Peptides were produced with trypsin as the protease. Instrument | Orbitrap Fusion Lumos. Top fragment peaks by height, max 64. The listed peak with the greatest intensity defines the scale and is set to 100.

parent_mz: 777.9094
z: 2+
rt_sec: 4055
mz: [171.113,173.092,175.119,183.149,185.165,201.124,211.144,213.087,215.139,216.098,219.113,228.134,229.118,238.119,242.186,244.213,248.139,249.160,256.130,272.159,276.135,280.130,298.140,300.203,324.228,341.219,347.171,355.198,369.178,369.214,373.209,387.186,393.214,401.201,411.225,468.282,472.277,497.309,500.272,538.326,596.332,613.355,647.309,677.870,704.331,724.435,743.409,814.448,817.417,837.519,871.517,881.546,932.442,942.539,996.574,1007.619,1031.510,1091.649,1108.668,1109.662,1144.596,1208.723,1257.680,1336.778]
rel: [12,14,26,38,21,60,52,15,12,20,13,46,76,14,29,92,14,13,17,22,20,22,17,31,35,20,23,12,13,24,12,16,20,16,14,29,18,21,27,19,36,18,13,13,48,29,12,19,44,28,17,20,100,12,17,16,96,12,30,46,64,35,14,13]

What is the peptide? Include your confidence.
EAPLLVDLGGEGTQR (confidence 99%)

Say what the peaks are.
173.09 = a2, 175.12 = y1, 228.13 = int(LGG), 280.13 = b3-H2O, 298.14 = b3, 324.23 = int(PLL), 393.21 = b4-H2O, 411.23 = b4, 538.33 = int(PLLVD), 647.31 = y6, 677.87 = y13^2+, 704.33 = y7, 817.42 = y8, 932.44 = y9, 1031.51 = y10, 1144.60 = y11, 1257.68 = y12

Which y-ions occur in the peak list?
y1, y6, y7, y8, y9, y10, y11, y12 and y13.

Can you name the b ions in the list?
b3 and b4.

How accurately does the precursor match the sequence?
The calculated m/z is 777.9097, so the error is -0.4 ppm.

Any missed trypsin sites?
Count: 0.